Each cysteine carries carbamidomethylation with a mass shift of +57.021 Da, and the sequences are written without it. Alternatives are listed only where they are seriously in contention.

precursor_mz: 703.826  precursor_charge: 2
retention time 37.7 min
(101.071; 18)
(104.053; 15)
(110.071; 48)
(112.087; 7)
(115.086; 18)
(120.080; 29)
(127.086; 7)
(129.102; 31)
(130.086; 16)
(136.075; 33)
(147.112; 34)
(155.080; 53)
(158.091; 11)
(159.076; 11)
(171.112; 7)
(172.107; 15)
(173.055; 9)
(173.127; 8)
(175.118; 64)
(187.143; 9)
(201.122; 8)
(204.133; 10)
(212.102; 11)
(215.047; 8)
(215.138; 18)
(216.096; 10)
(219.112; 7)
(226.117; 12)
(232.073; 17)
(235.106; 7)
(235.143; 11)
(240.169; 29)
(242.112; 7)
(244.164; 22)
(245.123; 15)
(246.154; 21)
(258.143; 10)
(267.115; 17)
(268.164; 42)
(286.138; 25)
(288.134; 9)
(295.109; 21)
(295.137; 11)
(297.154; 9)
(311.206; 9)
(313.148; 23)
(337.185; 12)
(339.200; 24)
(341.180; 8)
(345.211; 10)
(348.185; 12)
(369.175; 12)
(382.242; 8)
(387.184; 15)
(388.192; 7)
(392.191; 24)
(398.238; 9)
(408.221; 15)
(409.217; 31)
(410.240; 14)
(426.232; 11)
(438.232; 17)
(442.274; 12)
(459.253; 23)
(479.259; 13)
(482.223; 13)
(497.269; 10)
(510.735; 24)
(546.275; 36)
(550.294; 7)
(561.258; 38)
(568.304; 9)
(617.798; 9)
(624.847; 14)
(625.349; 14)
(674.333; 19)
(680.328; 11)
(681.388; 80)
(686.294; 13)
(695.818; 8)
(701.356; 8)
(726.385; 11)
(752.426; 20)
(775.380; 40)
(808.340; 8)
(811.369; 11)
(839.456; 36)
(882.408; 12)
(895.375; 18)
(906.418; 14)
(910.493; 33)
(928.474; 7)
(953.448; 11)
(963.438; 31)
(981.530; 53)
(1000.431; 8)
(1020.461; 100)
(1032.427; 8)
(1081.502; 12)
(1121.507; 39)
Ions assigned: {"175.12": "y1 +R", "246.15": "y2 +A", "409.22": "y3 +Y", "546.28": "y4 +H", "674.33": "y5 +Q", "775.38": "y6 +T", "388.19": "y6^2", "906.42": "y7 +M", "963.44": "y8 +G", "482.22": "y8^2", "1020.46": "y9 +G", "510.74": "y9^2", "1121.51": "y10 +T", "561.26": "y10^2", "617.80": "y11^2 +L", "173.06": "b2 +GD", "286.14": "b3 +L", "387.18": "b4 +T", "158.09": "y1-17", "392.19": "y3-17", "369.18": "b4-18", "258.14": "a3", "216.10": "internal-TGG", "101.07": "Q immonium", "104.05": "M immonium", "110.07": "H immonium", "112.09": "R-17 immonium", "136.08": "Y immonium"}
Best candidate: GDLTGGMTQHYAR
Confidence: 0.99
Could also be: none close
PTMs: none
Molecular formula: C58H91N19O20S
Explained intensity: 38%
Protein: Desmoplakin b (LOC115591463, A0A671W225)
Position in protein: 20-32
Stretches of unproven order: G1-D2

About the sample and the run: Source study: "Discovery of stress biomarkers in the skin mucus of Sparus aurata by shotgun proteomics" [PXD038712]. The biological source of the sample is Sparus aurata. Sample details: material: skin mucus; treatment: hypoxia. The protein sample was treated with trypsin for digestion. Instrument of acquisition: Q Exactive.